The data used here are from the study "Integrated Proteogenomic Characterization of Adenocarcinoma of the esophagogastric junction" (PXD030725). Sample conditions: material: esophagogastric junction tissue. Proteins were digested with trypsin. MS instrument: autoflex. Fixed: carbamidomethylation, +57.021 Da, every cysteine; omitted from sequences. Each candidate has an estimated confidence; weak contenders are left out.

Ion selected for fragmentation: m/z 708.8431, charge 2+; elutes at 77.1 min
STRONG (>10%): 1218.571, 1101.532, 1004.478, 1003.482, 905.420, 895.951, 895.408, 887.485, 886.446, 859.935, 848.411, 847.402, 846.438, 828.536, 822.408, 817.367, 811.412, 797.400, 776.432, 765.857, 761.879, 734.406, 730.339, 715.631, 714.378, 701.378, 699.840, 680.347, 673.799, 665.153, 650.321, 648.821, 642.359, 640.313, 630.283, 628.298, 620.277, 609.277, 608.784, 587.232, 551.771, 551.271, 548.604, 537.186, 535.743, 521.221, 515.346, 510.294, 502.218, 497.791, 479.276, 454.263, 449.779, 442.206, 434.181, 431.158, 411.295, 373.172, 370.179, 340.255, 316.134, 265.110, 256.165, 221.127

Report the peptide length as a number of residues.
13 residues long.

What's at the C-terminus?
H, that is, histidine.

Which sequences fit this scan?
1. VTDPVGDIVSFMH (confidence 99%)

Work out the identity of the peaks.
y3 434.181; y4 521.221; y10^2 551.271; y11^2 608.784; y5 620.277; p-H2O^2 699.840; b8 797.400; y7 848.411; y8 905.420; y9 1004.478; y10 1101.532